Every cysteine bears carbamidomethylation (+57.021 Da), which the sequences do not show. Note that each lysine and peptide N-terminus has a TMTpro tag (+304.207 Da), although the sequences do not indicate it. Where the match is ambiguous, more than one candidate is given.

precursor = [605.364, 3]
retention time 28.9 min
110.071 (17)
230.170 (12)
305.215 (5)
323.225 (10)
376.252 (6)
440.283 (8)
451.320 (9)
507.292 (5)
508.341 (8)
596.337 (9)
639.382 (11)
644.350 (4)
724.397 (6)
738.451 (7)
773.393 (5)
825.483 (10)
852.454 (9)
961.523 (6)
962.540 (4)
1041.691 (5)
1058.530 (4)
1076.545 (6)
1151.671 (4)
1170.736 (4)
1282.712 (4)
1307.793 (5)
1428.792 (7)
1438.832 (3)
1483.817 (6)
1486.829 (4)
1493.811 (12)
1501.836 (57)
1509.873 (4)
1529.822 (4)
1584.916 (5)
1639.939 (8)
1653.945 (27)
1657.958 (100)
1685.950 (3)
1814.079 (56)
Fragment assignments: y1 451.320 | y4 1041.691 | y5 1170.736 | y6 1307.793 | y7 1438.832 | b1 376.252 | b2 507.292 | b3 644.350 | b4 773.393 | precursor 1814.079 | H immonium 110.071 | whole tag 305.215
Proposed peptides:
1. AMHEASKK, probability 0.90
Monoisotopic mass: 1813.0702 Da
Matched intensity: 26%
Bond coverage: 5 of 7
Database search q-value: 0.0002
Protein: Myc box-dependent-interacting protein 1 (Bin1, O08839)
Taxon: Rattus norvegicus
Order taken from the database: A5-K7

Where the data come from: Organism of origin: Rattus norvegicus. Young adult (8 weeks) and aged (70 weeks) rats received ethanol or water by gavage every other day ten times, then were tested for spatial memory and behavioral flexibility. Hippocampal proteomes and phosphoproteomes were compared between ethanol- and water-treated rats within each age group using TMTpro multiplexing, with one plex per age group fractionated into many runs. The digest was prepared with trypsin. Instrument | Q Exactive HF.